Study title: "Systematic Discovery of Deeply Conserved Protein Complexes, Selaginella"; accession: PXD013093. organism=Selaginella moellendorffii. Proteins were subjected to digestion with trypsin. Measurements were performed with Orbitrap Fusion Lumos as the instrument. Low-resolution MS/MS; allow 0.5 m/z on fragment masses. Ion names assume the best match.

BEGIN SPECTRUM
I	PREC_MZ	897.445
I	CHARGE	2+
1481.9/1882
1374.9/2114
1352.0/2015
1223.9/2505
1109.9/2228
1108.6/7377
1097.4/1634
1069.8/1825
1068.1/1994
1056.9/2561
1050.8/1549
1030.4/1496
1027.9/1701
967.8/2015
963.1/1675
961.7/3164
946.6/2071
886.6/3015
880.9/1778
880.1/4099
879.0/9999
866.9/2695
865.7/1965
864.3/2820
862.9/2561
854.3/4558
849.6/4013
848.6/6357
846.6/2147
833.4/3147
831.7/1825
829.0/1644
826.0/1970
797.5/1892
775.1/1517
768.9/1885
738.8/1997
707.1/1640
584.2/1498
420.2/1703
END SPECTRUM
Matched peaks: 420.2 (y_4) | 833.4 (b_8) | 848.6 (y_8) | 849.6 (y_8 isotope) | 946.6 (b_9) | 961.7 (y_9) | 1108.6 (y_10) | 1223.9 (y_11) | 1352.0 (y_13) | 1374.9 (b_13)
Leading candidate: AIEEGADFIEADITATK 90%
Molecular formula: C78H124N18O30
Matched intensity: 32%
Precursor neutral mass: 1792.875 Da
Order not fixed by the main ion series: A1-E4, G5-A6, E10-I13, T14-K17